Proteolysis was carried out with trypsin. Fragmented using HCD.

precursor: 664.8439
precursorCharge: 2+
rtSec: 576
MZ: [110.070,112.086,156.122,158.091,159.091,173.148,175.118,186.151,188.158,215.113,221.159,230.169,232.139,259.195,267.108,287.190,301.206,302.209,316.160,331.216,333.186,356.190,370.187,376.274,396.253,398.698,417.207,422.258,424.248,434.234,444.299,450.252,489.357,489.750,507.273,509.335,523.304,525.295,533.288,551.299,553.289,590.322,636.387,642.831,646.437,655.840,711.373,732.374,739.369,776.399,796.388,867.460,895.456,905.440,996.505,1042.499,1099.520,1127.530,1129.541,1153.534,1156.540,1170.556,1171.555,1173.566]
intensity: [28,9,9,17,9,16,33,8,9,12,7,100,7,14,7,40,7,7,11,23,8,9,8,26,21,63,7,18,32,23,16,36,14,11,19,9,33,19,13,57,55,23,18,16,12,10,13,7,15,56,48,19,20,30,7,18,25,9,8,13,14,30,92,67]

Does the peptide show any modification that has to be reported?
Yes, the peptide has a TMT 6/10/11-plex tag on the N-terminus.

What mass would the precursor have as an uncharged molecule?
1327.673 Da, i.e. (m/z − 1.00728) × 2.

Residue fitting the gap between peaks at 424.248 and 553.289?
The peaks are 129.041 apart, matching glutamate (E) with residue mass 129.043.

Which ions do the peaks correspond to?
  175.12 y1
  232.14 y2
  333.19 y3
  434.23 y4
  590.32 y6
  776.40 y7
  905.44 y8
  1042.50 y9
  287.19 b1
  424.25 b2
  553.29 b3
  739.37 b4
  796.39 b5
  398.70 b5++
  895.46 b6
  996.51 b7
  158.09 y1-NH3
  215.11 y2-NH3
  316.16 y3-NH3
  417.21 y4-NH3
  489.75 b7-H2O++
  259.20 a1
  396.25 a2
  525.30 a3
  711.37 a4
  867.46 a6
  655.84 parent-H2O++
  267.11 internal HE
  110.07 immonium H
  112.09 immonium R-NH3
  159.09 immonium W
  230.17 whole tag

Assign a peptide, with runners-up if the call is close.
(tmt)-GHEWGVTTGR, 99%